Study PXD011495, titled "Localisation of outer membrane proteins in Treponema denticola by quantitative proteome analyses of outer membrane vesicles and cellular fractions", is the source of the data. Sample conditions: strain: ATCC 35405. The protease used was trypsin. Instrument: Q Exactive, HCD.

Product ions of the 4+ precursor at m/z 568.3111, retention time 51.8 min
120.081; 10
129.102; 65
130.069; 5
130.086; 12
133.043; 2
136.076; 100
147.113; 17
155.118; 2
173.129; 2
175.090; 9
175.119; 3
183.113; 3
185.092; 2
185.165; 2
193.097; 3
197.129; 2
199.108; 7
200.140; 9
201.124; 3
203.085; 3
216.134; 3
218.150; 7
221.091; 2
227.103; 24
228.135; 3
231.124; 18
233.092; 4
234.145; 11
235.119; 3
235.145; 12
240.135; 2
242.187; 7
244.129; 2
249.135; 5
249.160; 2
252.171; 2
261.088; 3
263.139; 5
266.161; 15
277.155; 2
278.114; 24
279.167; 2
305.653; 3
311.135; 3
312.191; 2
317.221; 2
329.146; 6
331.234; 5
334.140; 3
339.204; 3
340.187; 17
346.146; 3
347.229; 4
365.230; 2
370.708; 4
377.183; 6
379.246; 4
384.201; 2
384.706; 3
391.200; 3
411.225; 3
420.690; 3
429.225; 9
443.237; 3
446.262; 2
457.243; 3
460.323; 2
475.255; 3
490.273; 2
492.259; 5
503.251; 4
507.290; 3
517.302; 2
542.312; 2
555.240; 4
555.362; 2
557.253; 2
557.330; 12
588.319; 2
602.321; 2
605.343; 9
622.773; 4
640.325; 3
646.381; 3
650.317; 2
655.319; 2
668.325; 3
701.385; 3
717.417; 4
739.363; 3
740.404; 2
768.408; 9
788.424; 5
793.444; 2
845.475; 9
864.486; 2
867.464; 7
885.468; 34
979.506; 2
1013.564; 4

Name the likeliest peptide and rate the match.
  KHPEIYVYNLKPSGSPELAK (very strong, 99%)

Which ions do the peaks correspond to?
136.076: Y immonium; 129.102: y1-H2O; 885.468: y9; 340.187: int. PEI; 147.113: y1; 266.161: b2; 130.086: y1-NH3; 557.330: y5; 605.343: b5; 200.140: y2-H2O; 768.408: b6; 218.150: y2; 867.464: b7; 377.183: int. VYN; 329.146: int. PSGS; 788.424: y8; 492.259: b4; 249.135: b2-NH3; 331.234: y3; 555.240: int. PSGSPE; 503.251: int. PEIY; 1013.564: y10; 411.225: int. PELA; 391.200: int. YNL; 507.290: y10 2+; 701.385: y7; 443.237: y9 2+; 384.706: b6 2+; 201.124: y2-NH3; 588.319: b5-NH3; 279.167: y5 2+; 602.321: int. PEIYV

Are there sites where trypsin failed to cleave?
Yes; the enzyme missed 1, after K1.

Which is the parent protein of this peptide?
Long-chain-fatty-acid--CoA ligase, putative (TDE_0942, Q73P57), residues 158 to 177.

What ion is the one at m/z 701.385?
Ion: y7. m/z: 701.385. Corresponds to the last 7 residues (GSPELAK), charge 1+.